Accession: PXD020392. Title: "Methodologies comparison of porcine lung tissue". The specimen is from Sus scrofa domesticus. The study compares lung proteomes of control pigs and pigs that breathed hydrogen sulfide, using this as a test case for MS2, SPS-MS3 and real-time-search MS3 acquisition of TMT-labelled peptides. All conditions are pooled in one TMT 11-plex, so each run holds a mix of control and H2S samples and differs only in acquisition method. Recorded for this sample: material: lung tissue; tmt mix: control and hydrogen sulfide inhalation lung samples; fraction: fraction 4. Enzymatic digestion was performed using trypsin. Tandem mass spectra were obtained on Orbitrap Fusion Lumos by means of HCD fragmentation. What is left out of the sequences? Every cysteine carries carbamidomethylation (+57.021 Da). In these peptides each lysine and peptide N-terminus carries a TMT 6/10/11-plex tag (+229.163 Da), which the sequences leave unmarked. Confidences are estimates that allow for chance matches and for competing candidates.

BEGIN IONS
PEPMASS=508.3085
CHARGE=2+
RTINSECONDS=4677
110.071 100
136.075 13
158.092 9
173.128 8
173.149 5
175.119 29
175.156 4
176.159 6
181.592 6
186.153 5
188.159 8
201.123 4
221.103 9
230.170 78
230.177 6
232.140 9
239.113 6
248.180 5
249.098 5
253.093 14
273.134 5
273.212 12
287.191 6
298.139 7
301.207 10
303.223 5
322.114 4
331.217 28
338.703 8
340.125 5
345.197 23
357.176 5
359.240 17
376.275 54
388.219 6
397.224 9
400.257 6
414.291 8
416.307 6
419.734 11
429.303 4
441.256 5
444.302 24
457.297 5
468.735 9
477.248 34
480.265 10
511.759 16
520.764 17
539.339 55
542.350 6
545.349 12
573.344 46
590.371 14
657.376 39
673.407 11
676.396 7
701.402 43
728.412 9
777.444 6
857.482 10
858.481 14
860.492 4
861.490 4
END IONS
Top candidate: ALQDALR (good, 90%)
Elemental formula: C41[13C]4H79N12[15N]O13
Theoretical neutral mass: 1014.6025 Da
Precursor mass error: -0.0 ppm
Marked peaks: y1 at 175.119; y3 at 359.240; b1 at 301.207; b2 at 414.291; b3 at 542.350; b4 at 657.376; b5 at 728.412; y1-NH3 at 158.092; a1 at 273.212; cleaved tag at 230.170
Probable second peptide in the scan: TLEQHDSIVTHYK (4+), giving y1 at 376.275; b2 at 444.302; y2 at 539.339; b3 at 573.344; y3 at 676.396; b4 at 701.402; y4 at 777.444